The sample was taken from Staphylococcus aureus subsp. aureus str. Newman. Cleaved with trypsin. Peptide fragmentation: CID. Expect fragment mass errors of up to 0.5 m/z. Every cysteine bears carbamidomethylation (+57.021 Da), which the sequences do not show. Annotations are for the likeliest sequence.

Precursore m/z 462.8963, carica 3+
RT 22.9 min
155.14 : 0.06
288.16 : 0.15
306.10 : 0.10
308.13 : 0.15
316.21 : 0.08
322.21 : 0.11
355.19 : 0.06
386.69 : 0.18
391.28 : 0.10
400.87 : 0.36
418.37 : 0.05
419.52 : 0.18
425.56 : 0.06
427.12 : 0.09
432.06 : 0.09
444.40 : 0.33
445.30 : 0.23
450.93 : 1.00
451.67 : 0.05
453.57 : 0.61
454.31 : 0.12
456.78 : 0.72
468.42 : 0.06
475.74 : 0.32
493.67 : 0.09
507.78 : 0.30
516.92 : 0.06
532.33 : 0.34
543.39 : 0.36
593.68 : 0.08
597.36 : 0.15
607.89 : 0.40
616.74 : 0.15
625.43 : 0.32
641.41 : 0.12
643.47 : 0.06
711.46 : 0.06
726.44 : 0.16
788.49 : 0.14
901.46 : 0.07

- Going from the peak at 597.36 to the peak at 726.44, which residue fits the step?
  The gap amounts to 129.08; the matching residue is glutamate (E) at residue mass 129.04.

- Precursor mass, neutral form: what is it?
  Result 1385.667 Da; calc: (m/z − 1.00728) × 3.

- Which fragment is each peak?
  b11-18^2 607.89 | y10^3 400.87 | b10-18^2 543.39 | y9^2 532.33 | y8^2 475.74 | b9-18^2 507.78 | b7-18^2 386.69 | y6 726.44 | b11^2 616.74 | y5 597.36 | b6-18^2 322.21 | b3-18 306.10 | y7^2 432.06 | b8-18 901.46 | b9^2 516.92 | y1 155.14 | y4 468.42 | y3 355.19

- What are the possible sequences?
  EGHLSHEEIAEK[+8.0142], 0.99

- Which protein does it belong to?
  RNA polymerase sigma factor SigA (sigA, P0A0I8), residues 33 to 44.

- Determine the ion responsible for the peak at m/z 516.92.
  m/z 516.92 corresponds to b9^2, i.e. the first 9 residues (EGHLSHEEI), charge 2+.

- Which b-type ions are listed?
  b9 and b11.